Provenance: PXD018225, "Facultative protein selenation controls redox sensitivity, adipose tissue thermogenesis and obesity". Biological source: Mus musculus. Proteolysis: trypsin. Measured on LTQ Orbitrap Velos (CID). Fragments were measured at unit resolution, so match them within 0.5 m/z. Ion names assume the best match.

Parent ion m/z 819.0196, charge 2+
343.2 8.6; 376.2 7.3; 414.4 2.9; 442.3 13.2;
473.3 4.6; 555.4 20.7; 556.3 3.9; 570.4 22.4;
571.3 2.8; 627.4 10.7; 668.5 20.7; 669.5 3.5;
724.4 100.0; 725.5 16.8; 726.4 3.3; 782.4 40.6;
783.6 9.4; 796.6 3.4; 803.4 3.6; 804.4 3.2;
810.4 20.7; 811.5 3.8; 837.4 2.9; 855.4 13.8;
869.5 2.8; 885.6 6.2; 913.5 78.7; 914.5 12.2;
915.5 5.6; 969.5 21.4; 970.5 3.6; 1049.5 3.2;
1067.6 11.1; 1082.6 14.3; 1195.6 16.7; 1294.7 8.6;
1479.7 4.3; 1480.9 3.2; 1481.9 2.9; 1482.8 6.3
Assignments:
mz,ion
376.2,y1
473.3,y2
570.4,y3
627.4,y4
724.4,y5
855.4,y6
969.5,y7
1082.6,y8
1195.6,y9
1294.7,y10
343.2,b1
442.3,b2
555.4,b3
668.5,b4
782.4,b5
913.5,b6
1067.6,b8
837.4,y6-H2O
1049.5,b8-H2O
414.4,a2
885.6,a6
556.3,b3 iso1
571.3,y3 iso1
669.5,b4 iso1
725.5,y5 iso1
783.6,b5 iso1
914.5,b6 iso1
970.5,y7 iso1
Best candidate: [TMT6plex]-LVLLNMPGPPK[TMT6plex]
Chance of being right: 99%
Not ruled out: none close
Mass error: +5.8 ppm
Matched intensity: 88%
Backbone bonds with an ion: 10 of 10
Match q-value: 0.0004
Neutral mass: 1636.025 Da
Order taken from the database: none